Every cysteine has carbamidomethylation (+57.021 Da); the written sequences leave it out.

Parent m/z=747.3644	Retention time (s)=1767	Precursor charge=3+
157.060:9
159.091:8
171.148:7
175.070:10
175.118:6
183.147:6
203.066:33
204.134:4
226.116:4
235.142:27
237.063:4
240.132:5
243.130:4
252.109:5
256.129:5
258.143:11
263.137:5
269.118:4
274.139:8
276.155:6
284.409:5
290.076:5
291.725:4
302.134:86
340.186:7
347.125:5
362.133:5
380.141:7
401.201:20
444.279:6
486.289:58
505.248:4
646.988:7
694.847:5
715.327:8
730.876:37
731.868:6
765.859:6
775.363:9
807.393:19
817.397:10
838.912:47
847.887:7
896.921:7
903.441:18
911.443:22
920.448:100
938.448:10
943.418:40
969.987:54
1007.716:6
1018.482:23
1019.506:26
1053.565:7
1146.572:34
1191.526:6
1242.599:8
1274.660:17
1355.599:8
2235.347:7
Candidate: SDVVYTDWKKDKCEPLEK
Confidence: 0.90
Lower-ranked matches: none
Theoretical neutral mass: 2239.0831 Da; Intensity explained: 73%; Protein match: Alpha-1-acid glycoprotein 1 (ORM1, P02763); Residues: 171-188; Protein's organism: Homo sapiens
Peaks accounted for: immonium W at 159.09, a2 at 175.07, b2 at 203.07, internal VY-CO at 235.14, y2-H2O at 258.14, internal VY at 263.14, a3 at 274.14, y2 at 276.16, b3 at 302.13, internal EPL at 340.19, internal YTD-H2O at 362.13, internal YTD at 380.14, b4 at 401.20, y4 at 486.29, y15^3+ at 646.99, y11^2+ at 730.88, y6 at 775.36, y13^2+ at 838.91, y7 at 903.44, y14-H2O^2+ at 911.44, y14^2+ at 920.45, y15^2+ at 969.99, y8 at 1018.48, y16^2+ at 1019.51, y9 at 1146.57, y10 at 1274.66

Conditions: In terms of species, the sample is from Homo sapiens. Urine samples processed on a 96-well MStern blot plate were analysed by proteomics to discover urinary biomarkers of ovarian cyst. The sample: material: urine; method: MStern blot, Q Exactive, 75 min gradient, DDA. enzyme=trypsin. MS/MS fragmentation: HCD.